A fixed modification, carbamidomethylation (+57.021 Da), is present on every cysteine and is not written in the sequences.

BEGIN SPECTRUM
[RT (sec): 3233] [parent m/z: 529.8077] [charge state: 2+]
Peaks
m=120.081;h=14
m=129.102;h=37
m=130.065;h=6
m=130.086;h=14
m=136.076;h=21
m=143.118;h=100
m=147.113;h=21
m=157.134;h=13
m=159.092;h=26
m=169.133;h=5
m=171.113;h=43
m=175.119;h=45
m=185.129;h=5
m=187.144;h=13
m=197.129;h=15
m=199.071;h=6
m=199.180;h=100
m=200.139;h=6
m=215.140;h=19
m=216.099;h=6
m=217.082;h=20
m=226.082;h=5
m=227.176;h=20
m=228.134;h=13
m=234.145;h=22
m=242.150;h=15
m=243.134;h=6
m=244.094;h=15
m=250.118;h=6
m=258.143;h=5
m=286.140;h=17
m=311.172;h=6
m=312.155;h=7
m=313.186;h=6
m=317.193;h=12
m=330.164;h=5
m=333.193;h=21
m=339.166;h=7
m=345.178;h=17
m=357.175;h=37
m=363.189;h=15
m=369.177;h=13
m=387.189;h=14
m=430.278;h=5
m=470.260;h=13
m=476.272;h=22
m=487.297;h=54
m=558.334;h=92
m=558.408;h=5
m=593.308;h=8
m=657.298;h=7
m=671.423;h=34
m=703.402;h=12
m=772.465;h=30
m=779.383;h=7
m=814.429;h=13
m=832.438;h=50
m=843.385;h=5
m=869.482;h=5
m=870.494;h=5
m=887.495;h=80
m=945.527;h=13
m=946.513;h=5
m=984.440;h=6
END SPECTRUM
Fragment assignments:
* 147.113 = y1
* 234.145 = y2
* 363.189 = y3
* 476.272 = y4
* 703.402 = y6
* 832.438 = y7
* 945.527 = y8
* 227.176 = b2
* 470.260 = b4
* 129.102 = y1-H2O
* 130.086 = y1-NH3
* 345.178 = y3-H2O
* 814.429 = y7-H2O
* 199.180 = a2
* 312.155 = IES-H2O internal
* 330.164 = IES internal
* 339.166 = IEN-H2O internal
* 357.175 = IEN internal
Sequence: IIENIIESK 99%
PTMs: none | Monoisotopic mass: 1057.6019 Da | Explained intensity: 33% | Bond coverage: 8 of 8 | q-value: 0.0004 | Protein's organism: Solanum lycopersicum | Neutral mass: 1057.601 Da

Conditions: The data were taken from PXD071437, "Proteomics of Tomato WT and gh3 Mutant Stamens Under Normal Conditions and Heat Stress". Origin (species): Solanum lycopersicum. Stamens ground, lysed in SDT buffer, FASP tryptic digestion, nano-UPLC coupled to Q Exactive Plus orbitrap mass spectrometer. Experimental condition: strain: Micro-Tom; material: stamens from 10 mm floral buds. The proteins underwent trypsin digestion.